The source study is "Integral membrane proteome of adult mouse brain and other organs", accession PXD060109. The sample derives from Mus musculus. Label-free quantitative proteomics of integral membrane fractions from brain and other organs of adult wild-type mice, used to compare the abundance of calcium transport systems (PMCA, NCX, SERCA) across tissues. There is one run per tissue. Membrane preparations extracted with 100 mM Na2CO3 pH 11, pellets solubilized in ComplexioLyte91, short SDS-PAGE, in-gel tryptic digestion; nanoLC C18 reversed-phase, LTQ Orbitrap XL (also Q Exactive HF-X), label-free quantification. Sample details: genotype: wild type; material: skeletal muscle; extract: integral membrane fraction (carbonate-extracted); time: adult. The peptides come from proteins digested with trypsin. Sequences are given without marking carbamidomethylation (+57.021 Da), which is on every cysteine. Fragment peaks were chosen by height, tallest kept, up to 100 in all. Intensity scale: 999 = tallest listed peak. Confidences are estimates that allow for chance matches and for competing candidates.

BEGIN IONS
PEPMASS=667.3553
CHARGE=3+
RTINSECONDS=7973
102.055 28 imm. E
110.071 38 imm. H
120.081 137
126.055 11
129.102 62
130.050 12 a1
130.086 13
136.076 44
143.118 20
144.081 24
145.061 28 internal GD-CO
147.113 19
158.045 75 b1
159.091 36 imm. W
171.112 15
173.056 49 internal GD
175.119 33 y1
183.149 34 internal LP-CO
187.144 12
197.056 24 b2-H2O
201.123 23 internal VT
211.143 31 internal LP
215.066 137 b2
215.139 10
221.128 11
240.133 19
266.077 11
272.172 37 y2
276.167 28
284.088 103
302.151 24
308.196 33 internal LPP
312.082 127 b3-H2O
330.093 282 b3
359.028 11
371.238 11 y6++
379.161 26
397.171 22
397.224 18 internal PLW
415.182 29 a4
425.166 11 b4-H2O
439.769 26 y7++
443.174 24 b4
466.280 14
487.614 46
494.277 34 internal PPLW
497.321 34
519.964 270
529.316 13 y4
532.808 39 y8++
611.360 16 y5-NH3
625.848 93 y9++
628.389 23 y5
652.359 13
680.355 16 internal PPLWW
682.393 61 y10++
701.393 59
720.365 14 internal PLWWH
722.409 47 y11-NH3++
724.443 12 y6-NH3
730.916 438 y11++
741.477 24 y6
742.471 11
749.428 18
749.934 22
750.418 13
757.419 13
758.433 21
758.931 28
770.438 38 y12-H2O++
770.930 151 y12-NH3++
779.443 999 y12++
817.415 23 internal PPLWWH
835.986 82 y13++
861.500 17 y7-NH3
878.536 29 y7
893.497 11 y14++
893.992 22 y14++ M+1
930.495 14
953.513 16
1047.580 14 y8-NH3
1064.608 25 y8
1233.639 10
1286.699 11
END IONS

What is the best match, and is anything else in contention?
(fo)-EGDLPPLWWHIVTRPR (confidence 85%)

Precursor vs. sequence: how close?
Theoretical m/z = 667.3549, thus error = +0.6 ppm.

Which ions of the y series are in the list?
y1, y2, y4, y5, y6, y7, y8, y9, y10, y11, y12, y13 and y14.

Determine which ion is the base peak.
The peak at m/z 779.443 is y12++: the last 12 residues (PPLWWHIVTRPR), charge 2+.

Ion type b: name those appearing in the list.
b1, b2, b3 and b4.